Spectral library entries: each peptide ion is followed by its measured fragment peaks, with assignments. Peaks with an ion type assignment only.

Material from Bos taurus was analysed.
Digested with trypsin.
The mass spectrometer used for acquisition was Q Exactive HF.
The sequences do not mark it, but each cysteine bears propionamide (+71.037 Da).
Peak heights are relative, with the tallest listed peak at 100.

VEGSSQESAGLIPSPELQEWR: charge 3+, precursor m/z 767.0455
| 1141.562 | 100 | "y9"
| 1124.542 | 5 | "y9-NH3"
| 1045.485 | 18 | "b11"
| 1044.507 | 10 | "y8"
| 1027.469 | 6 | "b11-H2O"
| 957.478 | 34 | "y7"
| 932.393 | 17 | "b10"
| 860.423 | 4 | "y6"
| 731.382 | 11 | "y5"
| 618.294 | 5 | "y4"
| 571.286 | 19 | "y9^2+"
| 522.758 | 3 | "y8^2+"
| 490.238 | 3 | "y3"
| 479.242 | 39 | "y7^2+"
| 361.197 | 8 | "y2"
| 258.144 | 5 | "a3"
| 229.118 | 6 | "b2"
| 227.102 | 6 | "int PE"
| 201.123 | 5 | "a2"
| 185.092 | 10 | "int PS"
| 175.119 | 5 | "y1"
Probability correct: 99%

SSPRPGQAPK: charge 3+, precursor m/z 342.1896
| 607.331 | 28 | "int PRPGQA"
| 597.336 | 13 | "y6"
| 536.296 | 8 | "int PRPGQ"
| 469.265 | 9 | "y9^2+"
| 425.748 | 100 | "y8^2+"
| 417.235 | 5 | "y8-NH3^2+"
| 354.180 | 5 | "int PGQA"
| 315.202 | 5 | "y3"
| 311.184 | 20 | "int RPG"
| 299.172 | 3 | "y6^2+"
| 284.168 | 13 | "y8^3+"
| 244.166 | 38 | "y2"
| 226.156 | 11 | "y2-H2O"
| 175.072 | 30 | "b2"
| 147.113 | 15 | "y1"
| 147.076 | 68 | "a2"
| 130.087 | 5 | "y1-NH3"
| 129.102 | 24 | "y1-H2O"
| 112.087 | 4 | "imm R-NH3"
| 101.071 | 9 | "imm Q"
| 84.081 | 30 | "imm K-NH3"
| 84.045 | 22 | "imm Q-NH3"
| 74.060 | 5 | "y1^2+"
Probability correct: 99%

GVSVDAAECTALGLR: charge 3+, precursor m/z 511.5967
| 804.448 | 16 | "y7"
| 711.342 | 18 | "b8-H2O"
| 630.391 | 22 | "y6"
| 529.346 | 33 | "y5"
| 458.306 | 27 | "y4"
| 345.225 | 25 | "y3"
| 175.120 | 65 | "y1"
| 157.096 | 39 | "b2"
| 129.102 | 100 | "a2"
Probability correct: 99%

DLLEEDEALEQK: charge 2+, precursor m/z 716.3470
| 1090.484 | 51 | "y9"
| 1072.470 | 19 | "y9-H2O"
| 961.442 | 38 | "y8"
| 943.445 | 13 | "y8-H2O"
| 832.401 | 23 | "y7"
| 588.336 | 13 | "y5"
| 404.213 | 16 | "y3"
| 386.202 | 15 | "y3-H2O"
| 342.201 | 16 | "b3"
| 275.170 | 21 | "y2"
| 257.159 | 10 | "y2-H2O"
| 243.133 | 30 | "int LE"
| 229.118 | 100 | "b2"
| 215.139 | 28 | "int LE-CO"
| 201.123 | 87 | "a2"
| 147.113 | 25 | "y1"
| 130.086 | 14 | "y1-NH3"
| 129.102 | 31 | "y1-H2O"
| 102.055 | 11 | "imm E"
| 101.071 | 27 | "imm Q"
Probability correct: 99%